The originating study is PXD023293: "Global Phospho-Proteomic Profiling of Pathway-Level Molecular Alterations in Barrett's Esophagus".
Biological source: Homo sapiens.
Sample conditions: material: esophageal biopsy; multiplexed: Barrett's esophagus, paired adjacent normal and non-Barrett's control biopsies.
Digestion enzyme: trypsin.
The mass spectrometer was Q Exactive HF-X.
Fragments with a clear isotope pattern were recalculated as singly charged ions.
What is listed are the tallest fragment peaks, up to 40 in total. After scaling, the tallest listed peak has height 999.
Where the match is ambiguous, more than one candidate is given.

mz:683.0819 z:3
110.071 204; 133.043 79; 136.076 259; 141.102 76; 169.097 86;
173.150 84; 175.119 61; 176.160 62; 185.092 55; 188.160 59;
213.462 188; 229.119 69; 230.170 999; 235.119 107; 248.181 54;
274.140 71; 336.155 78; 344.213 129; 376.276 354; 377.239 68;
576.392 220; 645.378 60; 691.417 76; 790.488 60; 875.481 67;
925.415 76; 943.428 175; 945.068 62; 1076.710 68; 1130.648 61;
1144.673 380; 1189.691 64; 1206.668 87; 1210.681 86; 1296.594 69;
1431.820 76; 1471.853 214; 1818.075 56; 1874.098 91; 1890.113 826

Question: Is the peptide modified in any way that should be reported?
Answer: Yes, it carries a TMT 6/10/11-plex tag on the N-terminus, a TMT 6/10/11-plex tag on K5 and a TMT 6/10/11-plex tag on K12.

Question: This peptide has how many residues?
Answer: The peptide has 12 residues.

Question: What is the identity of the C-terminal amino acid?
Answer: Lysine, symbol K.

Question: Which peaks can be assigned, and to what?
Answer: 376.276 y1, 576.392 y3, 691.417 y4, 790.488 y5, 344.213 b1, 1144.673 b6, 1471.853 b9, 230.170 cleaved tag

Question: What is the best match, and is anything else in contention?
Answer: (+229.16)-NISQK(+229.16)DIVDSIK(+229.16)
Confidence in the match: almost certain